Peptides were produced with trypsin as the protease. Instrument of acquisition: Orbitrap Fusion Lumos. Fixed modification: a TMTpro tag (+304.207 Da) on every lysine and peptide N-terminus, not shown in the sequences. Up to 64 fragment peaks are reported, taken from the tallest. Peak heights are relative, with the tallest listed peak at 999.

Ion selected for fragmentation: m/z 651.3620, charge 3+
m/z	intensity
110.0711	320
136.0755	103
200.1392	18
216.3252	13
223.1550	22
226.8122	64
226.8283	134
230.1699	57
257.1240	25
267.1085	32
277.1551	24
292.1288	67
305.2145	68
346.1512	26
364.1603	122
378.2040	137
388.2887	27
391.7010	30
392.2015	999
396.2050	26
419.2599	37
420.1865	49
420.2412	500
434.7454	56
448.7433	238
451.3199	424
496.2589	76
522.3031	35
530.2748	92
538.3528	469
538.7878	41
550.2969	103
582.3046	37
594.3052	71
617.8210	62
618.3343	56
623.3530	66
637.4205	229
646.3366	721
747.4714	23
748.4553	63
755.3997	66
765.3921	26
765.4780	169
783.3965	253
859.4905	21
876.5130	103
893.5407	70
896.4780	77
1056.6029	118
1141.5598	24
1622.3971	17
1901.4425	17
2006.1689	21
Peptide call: DPEHIYQQVSK
P(correct): 0.99
Mods: only the fixed ones
Precursor mass error: -0.9 ppm
Cleavages seen: 9 of 10
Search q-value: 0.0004
Precursor neutral mass: 1951.064 Da
Stretches of unproven order: P2-E3
Assigned peaks:
110.0711	320	immonium H
136.0755	103	immonium Y
200.1392	18	none
216.3252	13	none
223.1550	22	none
226.8122	64	none
226.8283	134	none
230.1699	57	none
257.1240	25	internal-QQ
267.1085	32	internal-EH
277.1551	24	internal-IY
292.1288	67	internal-YQ
305.2145	68	cleaved tag
346.1512	26	internal-PEH-H2O
364.1603	122	internal-PEH
378.2040	137	none
388.2887	27	none
391.7010	30	none
392.2015	999	b4++
396.2050	26	none
419.2599	37	none
420.1865	49	internal-YQQ
420.2412	500	b1+
434.7454	56	none
448.7433	238	b5++
451.3199	424	y1+
496.2589	76	none
522.3031	35	none
530.2748	92	b6++
538.3528	469	y2+
538.7878	41	none
550.2969	103	none
582.3046	37	none
594.3052	71	b7++
617.8210	62	none
618.3343	56	none
623.3530	66	none
637.4205	229	y3+
646.3366	721	b3+
747.4714	23	y4-H2O+
748.4553	63	y4-NH3+
755.3997	66	a4+
765.3921	26	b4-H2O+
765.4780	169	y4+
783.3965	253	b4+
859.4905	21	none
876.5130	103	y5-NH3+
893.5407	70	y5+
896.4780	77	b5+
1056.6029	118	y6+
1141.5598	24	none
1622.3971	17	none
1901.4425	17	none
2006.1689	21	none